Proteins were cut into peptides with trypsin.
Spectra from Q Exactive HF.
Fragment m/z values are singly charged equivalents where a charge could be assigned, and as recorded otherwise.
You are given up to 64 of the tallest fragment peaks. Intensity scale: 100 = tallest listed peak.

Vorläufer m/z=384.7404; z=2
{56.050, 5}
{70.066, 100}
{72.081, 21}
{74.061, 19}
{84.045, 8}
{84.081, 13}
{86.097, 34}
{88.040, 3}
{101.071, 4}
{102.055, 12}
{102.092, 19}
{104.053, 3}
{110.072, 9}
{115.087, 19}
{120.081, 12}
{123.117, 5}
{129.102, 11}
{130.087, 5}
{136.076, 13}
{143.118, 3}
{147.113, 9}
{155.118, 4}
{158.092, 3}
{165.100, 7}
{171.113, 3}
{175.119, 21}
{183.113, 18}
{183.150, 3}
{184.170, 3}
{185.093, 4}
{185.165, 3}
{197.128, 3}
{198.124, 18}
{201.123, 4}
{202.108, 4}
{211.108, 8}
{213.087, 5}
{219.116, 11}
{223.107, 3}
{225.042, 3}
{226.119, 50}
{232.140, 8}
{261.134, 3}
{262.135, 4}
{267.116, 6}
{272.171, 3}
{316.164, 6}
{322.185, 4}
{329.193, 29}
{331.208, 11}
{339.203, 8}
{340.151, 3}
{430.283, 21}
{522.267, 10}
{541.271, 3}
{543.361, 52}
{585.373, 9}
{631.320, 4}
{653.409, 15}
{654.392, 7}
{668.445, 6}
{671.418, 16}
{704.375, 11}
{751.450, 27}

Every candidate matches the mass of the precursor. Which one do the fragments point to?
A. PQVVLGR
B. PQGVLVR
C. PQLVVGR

Choice C, PQLVVGR. Counting the matched b and y ions gives 5 for A, 4 for B and 7 for C.

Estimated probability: 99%
Marked peaks:
- P immonium, 70.066
- V immonium, 72.081
- Q-17 immonium, 84.045
- L/I immonium, 86.097
- Q immonium, 101.071
- y1-17, 158.092
- y1, 175.119
- a2, 198.124
- b2, 226.119
- y2, 232.140
- y3, 331.208
- b3, 339.203
- y5, 543.361
- y6-17, 654.392
- y6, 671.418